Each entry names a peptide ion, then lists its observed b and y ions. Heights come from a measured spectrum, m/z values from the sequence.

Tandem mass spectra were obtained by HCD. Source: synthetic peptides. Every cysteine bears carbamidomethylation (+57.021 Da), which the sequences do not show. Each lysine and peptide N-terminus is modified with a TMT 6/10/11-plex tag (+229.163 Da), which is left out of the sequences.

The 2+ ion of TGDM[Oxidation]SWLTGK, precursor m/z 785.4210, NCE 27
<pre>
331.22:21 [b1]
376.28:12 [y1]
388.24:5 [b2]
433.30:31 [y2]
503.27:100 [b3]
534.34:32 [y3]
647.43:21 [y4]
650.30:7 [b4]
737.33:7 [b5]
833.51:11 [y5]
920.54:8 [y6]
923.41:6 [b6]
1036.50:7 [b7]
1067.58:21 [y7]
1137.54:5 [b8]
1182.60:2 [y8]
1194.57:2 [b9]
1239.62:4 [y9]
</pre>

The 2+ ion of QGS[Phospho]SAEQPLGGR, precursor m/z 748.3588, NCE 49
<pre>
175.12:100 [y1]
232.14:20 [y2]
289.16:32 [y3]
358.23:91 [b1]
402.25:13 [y4]
415.25:41 [b2]
499.30:66 [y5]
627.36:22 [y6]
756.40:4 [y7]
827.44:4 [y8]
914.47:5 [y9]
</pre>

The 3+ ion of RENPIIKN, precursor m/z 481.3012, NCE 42
<pre>
193.64:30 [b1^2]
258.16:32 [b2^2]
315.18:62 [b3^2]
363.71:92 [b4^2]
420.25:30 [b5^2]
490.32:28 [y2]
515.31:28 [b2]
603.40:100 [y3]
629.36:36 [b3]
716.49:15 [y4]
726.41:6 [b4]
813.54:19 [y5]
839.49:23 [b5]
</pre>

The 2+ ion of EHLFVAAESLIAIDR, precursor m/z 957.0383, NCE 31
<pre>
175.12:100 [y1]
290.15:12 [y2]
359.21:77 [b1]
403.23:9 [y3]
474.27:12 [y4]
496.27:81 [b2]
563.81:14 [b8^2]
587.35:7 [y5]
607.32:21 [b9^2]
609.36:84 [b3]
663.87:7 [b10^2]
720.41:7 [b11^2]
755.93:5 [b12^2]
756.42:65 [b4]
777.94:14 [y14^2]
787.47:21 [y7]
855.49:49 [b5]
916.51:19 [y8]
926.53:30 [b6]
987.55:26 [y9]
997.57:14 [b7]
1058.58:53 [y10]
1126.61:9 [b8]
1157.65:42 [y11]
1213.64:7 [b9]
1304.72:63 [y12]
1417.80:19 [y13]
1439.81:5 [b11]
1554.86:12 [y14]
</pre>

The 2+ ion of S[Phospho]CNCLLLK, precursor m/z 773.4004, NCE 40
<pre>
376.28:100 [y1]
397.17:6 [b1]
489.36:31 [y2]
602.44:19 [y3]
671.24:3 [b3]
715.53:9 [y4]
875.56:6 [y5]
989.60:3 [y6]
1149.63:3 [y7]
</pre>

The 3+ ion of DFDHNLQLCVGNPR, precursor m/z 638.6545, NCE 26
<pre>
175.12:1 [y1]
272.17:7 [y2]
345.20:2 [b1]
351.67:2 [y6^2]
372.68:28 [b4^2]
386.21:2 [y3]
408.21:1 [y7^2]
429.70:100 [b5^2]
443.24:17 [y4]
472.24:14 [y8^2]
486.24:48 [b6^2]
528.78:1 [y9^2]
542.30:11 [y5]
550.27:54 [b7^2]
585.81:1 [y10^2]
606.81:18 [b8^2]
607.29:22 [b3]
654.34:3 [y11^2]
686.83:6 [b9^2]
702.34:34 [y6]
736.36:2 [b10^2]
744.35:9 [b4]
764.87:2 [b11^2]
815.42:32 [y7]
821.90:2 [b12^2]
858.39:3 [b5]
943.48:23 [y8]
971.48:3 [b6]
1056.56:9 [y9]
1099.54:1 [b7]
1170.60:2 [y10]
</pre>

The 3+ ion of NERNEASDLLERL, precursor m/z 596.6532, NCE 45
<pre>
132.10:2 [y1]
288.20:12 [y2]
315.18:9 [b3^2]
344.21:12 [b1]
372.20:5 [b4^2]
417.25:10 [y3]
436.72:10 [b5^2]
473.26:15 [b2]
515.76:4 [b7^2]
530.33:31 [y4]
573.27:100 [b8^2]
629.81:12 [b9^2]
643.41:17 [y5]
686.36:3 [b10^2]
750.88:4 [b11^2]
758.44:4 [y6]
845.47:5 [y7]
916.51:3 [y8]
1045.55:1 [y9]
1145.54:4 [b8]
</pre>

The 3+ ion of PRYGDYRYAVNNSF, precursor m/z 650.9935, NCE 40
<pre>
166.09:100 [y1]
242.17:22 [b2^2]
253.12:44 [y2]
409.72:97 [b5^2]
483.32:6 [b2]
491.25:17 [b6^2]
569.30:27 [b7^2]
686.35:28 [b9^2]
735.89:20 [b10^2]
792.91:58 [b11^2]
818.44:97 [b5]
849.93:29 [b12^2]
1133.54:9 [y9]
</pre>

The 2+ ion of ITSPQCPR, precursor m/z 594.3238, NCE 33
<pre>
175.12:15 [y1]
272.17:22 [y2]
343.25:72 [b1]
432.20:9 [y3]
444.30:24 [b2]
531.33:42 [b3]
657.31:29 [y5]
744.35:23 [y6]
756.45:40 [b5]
845.39:100 [y7]
916.48:41 [b6]
</pre>

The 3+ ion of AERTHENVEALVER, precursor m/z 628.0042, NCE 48
<pre>
175.12:100 [y1]
293.68:4 [b3^2]
294.18:1 [y5^2]
301.21:15 [b1]
304.16:10 [y2]
344.20:2 [b4^2]
403.23:7 [y3]
412.73:7 [b5^2]
430.25:16 [b2]
477.25:12 [b6^2]
516.31:6 [y4]
534.28:49 [b7^2]
583.81:13 [b8^2]
586.35:2 [b3]
587.35:21 [y5]
648.33:34 [b9^2]
648.83:22 [y11^2]
683.85:8 [b10^2]
687.40:1 [b4]
716.39:8 [y6]
815.46:5 [y7]
824.46:1 [b5]
929.51:7 [y8]
1058.55:5 [y9]
1067.54:2 [b7]
1195.61:2 [y10]
1296.65:2 [y11]
</pre>